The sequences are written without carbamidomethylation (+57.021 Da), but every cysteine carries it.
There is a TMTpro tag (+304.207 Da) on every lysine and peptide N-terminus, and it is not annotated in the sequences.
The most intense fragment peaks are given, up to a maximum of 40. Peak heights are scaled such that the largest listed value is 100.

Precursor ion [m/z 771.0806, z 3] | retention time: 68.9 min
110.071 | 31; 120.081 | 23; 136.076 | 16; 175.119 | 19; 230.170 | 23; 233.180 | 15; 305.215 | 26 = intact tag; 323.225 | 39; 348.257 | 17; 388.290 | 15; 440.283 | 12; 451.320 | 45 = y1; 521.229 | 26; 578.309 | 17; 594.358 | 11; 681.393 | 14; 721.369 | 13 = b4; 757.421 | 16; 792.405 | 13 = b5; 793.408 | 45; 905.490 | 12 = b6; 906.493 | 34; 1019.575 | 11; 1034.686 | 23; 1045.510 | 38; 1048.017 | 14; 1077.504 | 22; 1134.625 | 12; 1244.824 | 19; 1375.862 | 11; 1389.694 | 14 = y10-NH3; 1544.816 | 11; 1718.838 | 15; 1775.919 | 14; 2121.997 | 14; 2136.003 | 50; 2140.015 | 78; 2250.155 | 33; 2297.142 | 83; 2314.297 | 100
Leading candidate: EGETAILGGIEEQNDK
Confidence: 0.90
Mods: only the fixed ones; Chemical formula: C86[13C]14H165N21[15N]4O36; Theoretical neutral mass: 2310.2200 Da; Mass error: -0.0 ppm; Observed mass: 2310.220 Da; Order taken from the database: E1-T4, L7-D15

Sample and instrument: Organism of origin: Rattus norvegicus. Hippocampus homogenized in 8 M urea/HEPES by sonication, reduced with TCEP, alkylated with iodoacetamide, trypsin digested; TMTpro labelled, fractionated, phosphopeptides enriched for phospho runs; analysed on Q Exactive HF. Sample details: material: hippocampus; time: aged (70 weeks old at start); tmt mix: ethanol gavage and water gavage rats; fraction: 12. Digestion was done with trypsin. Instrument of acquisition: Q Exactive HF.